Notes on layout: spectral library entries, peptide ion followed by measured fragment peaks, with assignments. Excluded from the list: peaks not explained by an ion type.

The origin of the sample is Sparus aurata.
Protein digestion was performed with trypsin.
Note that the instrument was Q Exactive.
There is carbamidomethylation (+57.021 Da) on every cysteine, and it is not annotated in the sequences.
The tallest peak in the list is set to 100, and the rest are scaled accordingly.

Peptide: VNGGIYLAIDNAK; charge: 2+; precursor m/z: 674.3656
129.102 100 y1-H2O+
130.086 21 y1-NH3+
136.075 26 Imm-Y
147.112 38 y1+
201.123 16 y2-NH3+
214.118 26 b2+
311.134 28 b4-NH3+
328.161 14 b4+
332.192 19 y3+
447.219 31 y4+
560.302 24 y5+
631.339 48 y6+
744.423 34 y7+
907.486 59 y8+
1134.612 21 y11+
Conf.: firm, 99%

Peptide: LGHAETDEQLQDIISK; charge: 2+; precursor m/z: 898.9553
129.102 52 y1-H2O+
130.085 18 y1-NH3+
147.112 29 y1+
171.112 9 b2+
173.127 9 internal IS-CO
181.107 9 internal HA-CO
195.087 11 internal GH
201.122 13 internal IS
209.102 24 internal HA
216.133 19 y2-H2O+
234.144 76 y2+
242.149 9 internal QL
244.092 16 internal QD
266.123 9 internal GHA
290.160 11 b3-H2O+
308.170 100 b3+
347.227 48 y3+
351.213 17 a4+
357.176 15 internal LQD
379.207 41 b4+
395.165 13 internal GHAE
460.311 29 y4+
480.256 10 a5+
491.215 14 b9++
508.250 30 b5+
575.337 16 y5+
609.295 11 b6+
669.297 24 b12++
703.395 18 y6+
724.322 20 b7+
813.899 44 y14++
816.480 12 y7+
842.406 10 y15++
944.535 10 y8+
963.412 9 b9-H2O+
981.419 39 b9+
1073.580 11 y9+
1094.506 20 b10+
1188.597 10 y10+
1289.650 31 y11+
1337.584 24 b12+
1418.694 34 y12+
1450.680 19 b13+
1489.725 34 y13+
Conf.: firm, 99%

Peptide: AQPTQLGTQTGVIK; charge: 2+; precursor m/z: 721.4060
101.071 28 Imm-Q
129.102 77 y1-H2O+
130.086 32 y1-NH3+
147.112 46 y1+
171.112 27 internal LG
172.107 9 a2+
181.096 9 internal PT-H2O
183.076 53 b2-NH3+
199.107 33 internal PT
200.102 71 b2+
212.102 7 internal TQ-H2O
230.112 18 internal TQ
242.149 10 internal QL
260.195 22 y2+
309.154 41 internal QPT-H2O
327.164 53 internal QPT
416.284 8 y4+
440.248 15 internal PTQL
513.799 14 y10-H2O++
517.332 17 y5+
526.259 9 b5+
612.847 17 y12-H2O++
621.853 70 y12++
639.342 12 b6+
645.393 11 y6+
746.438 16 y7+
803.458 100 y8+
916.541 60 y9+
1027.572 16 y10-NH3+
1044.598 30 y10+
1145.648 24 y11+
1224.691 9 y12-H2O+
1242.699 70 y12+
Conf.: firm, 99%